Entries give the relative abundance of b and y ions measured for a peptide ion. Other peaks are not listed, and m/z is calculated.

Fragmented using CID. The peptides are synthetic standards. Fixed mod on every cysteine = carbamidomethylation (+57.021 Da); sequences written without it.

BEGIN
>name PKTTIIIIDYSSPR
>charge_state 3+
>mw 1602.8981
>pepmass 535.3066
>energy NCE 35
• 175.119; 50 "y1"
• 226.155; 60 "b2"
• 271.171; 20 "b5^2"
• 272.172; 100 "y2"
• 305.153; 80 "y5^2"
• 327.713; 20 "b6^2"
• 359.204; 380 "y3"
• 362.667; 30 "y6^2"
• 384.255; 280 "b7^2"
• 419.209; 350 "y7^2"
• 428.250; 60 "b4"
• 440.797; 290 "b8^2"
• 446.236; 560 "y4"
• 475.751; 390 "y8^2"
• 498.310; 600 "b9^2"
• 541.334; 50 "b5"
• 579.842; 120 "b10^2"
• 588.835; 100 "y10^2"
• 609.299; 620 "y5"
• 623.358; 170 "b11^2"
• 654.419; 470 "b6"
• 666.874; 60 "b12^2"
• 689.882; 30 "y12^2"
• 715.401; 20 "b13^2"
• 724.326; 1000 "y6"
• 753.930; 20 "y13^2"
• 767.503; 730 "b7"
• 837.410; 310 "y7"
• 880.587; 50 "b8"
• 950.494; 50 "y8"
• 995.614; 40 "b9"
END

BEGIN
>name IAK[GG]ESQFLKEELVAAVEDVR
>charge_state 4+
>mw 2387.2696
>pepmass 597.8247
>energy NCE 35
• 274.187; 160 "y2"
• 309.166; 100 "y5^2"
• 344.685; 80 "y6^2"
• 380.203; 180 "y7^2"
• 386.203; 10 "b6^2"
• 389.214; 180 "y3"
• 429.738; 20 "y8^2"
• 430.235; 10 "b10^3"
• 459.738; 20 "b7^2"
• 486.280; 10 "y9^2"
• 510.944; 50 "b12^3"
• 516.280; 30 "b8^2"
• 518.257; 710 "y4"
• 543.966; 310 "b13^3"
• 550.801; 10 "y10^2"
• 556.309; 10 "b4"
• 567.645; 1000 "b14^3"
• 580.327; 50 "b9^2"
• 582.653; 40 "y15^3"
• 591.324; 10 "b15^3"
• 615.322; 20 "y11^2"
• 617.325; 480 "y5"
• 624.347; 240 "b16^3"
• 667.361; 170 "b17^3"
• 679.370; 20 "y12^2"
• 688.362; 260 "y6"
• 705.704; 30 "b18^3"
• 709.370; 40 "b11^2"
• 735.390; 10 "y18^3"
• 735.912; 10 "y13^2"
• 738.727; 40 "b19^3"
• 759.400; 210 "y7"
• 765.912; 620 "b12^2"
• 771.400; 30 "b6"
• 815.446; 340 "b13^2"
• 850.965; 790 "b14^2"
• 873.475; 20 "y15^2"
• 886.483; 860 "b15^2"
• 936.017; 60 "b16^2"
• 1058.052; 30 "b18^2"
END

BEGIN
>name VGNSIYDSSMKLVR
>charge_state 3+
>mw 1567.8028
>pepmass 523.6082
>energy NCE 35
• 157.097; 30 "b2"
• 175.119; 20 "y1"
• 271.140; 40 "b3"
• 358.172; 80 "b4"
• 387.271; 40 "y3"
• 410.739; 170 "y7^2"
• 468.253; 110 "y8^2"
• 471.256; 170 "b5"
• 515.366; 130 "y4"
• 549.784; 1000 "y9^2"
• 591.777; 20 "b11^2"
• 606.326; 370 "y10^2"
• 634.320; 20 "b6"
• 646.407; 20 "y5"
• 649.842; 440 "y11^2"
• 697.853; 180 "b13^2"
• 706.864; 870 "y12^2"
• 733.439; 20 "y6"
• 735.375; 920 "y13^2"
• 749.346; 50 "b7"
• 820.471; 30 "y7"
END

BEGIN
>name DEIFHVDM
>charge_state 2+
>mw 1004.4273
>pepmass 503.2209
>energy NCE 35
• 150.058; 70 "y1"
• 245.077; 650 "b2"
• 265.085; 100 "y2"
• 358.161; 270 "b3"
• 364.154; 50 "y3"
• 381.186; 80 "y6^2"
• 428.695; 90 "b7^2"
• 445.707; 10 "y7^2"
• 642.288; 90 "b5"
• 648.281; 840 "y5"
• 741.357; 170 "b6"
• 761.365; 1000 "y6"
• 856.384; 520 "b7"
END